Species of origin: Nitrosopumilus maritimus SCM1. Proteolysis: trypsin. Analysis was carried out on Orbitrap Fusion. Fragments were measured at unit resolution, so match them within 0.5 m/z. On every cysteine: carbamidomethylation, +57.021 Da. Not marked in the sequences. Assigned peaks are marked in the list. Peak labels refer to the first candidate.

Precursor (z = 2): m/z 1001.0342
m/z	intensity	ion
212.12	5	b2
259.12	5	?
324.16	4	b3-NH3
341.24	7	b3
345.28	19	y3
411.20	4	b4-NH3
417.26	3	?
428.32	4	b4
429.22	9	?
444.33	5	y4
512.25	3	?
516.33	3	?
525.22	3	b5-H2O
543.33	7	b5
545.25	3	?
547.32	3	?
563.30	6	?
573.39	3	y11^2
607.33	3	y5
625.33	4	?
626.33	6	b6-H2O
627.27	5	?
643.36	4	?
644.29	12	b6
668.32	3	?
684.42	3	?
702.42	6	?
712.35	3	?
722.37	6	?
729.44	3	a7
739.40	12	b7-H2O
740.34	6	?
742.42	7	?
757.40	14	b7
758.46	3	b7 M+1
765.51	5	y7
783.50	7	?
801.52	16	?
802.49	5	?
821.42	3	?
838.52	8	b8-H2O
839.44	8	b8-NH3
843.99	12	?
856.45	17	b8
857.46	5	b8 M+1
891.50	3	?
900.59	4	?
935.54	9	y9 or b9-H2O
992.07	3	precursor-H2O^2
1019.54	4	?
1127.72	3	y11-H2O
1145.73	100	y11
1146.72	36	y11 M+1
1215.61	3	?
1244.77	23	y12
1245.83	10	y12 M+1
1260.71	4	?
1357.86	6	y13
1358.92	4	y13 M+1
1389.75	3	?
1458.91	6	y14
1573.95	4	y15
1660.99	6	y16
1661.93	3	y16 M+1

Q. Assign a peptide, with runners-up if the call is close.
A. {"NPESDTLVPIGLGTYVPTK": "99%"}

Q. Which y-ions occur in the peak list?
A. y3, y4, y5, y7, y11, y12, y13, y14, y15 and y16.

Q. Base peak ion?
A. mz=1145.73; ion=y11; description=the last 11 residues (PIGLGTYVPTK), charge 1+

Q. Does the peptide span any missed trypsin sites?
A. No site was missed.

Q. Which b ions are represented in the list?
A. b2, b3, b4, b5, b6, b7 and b8.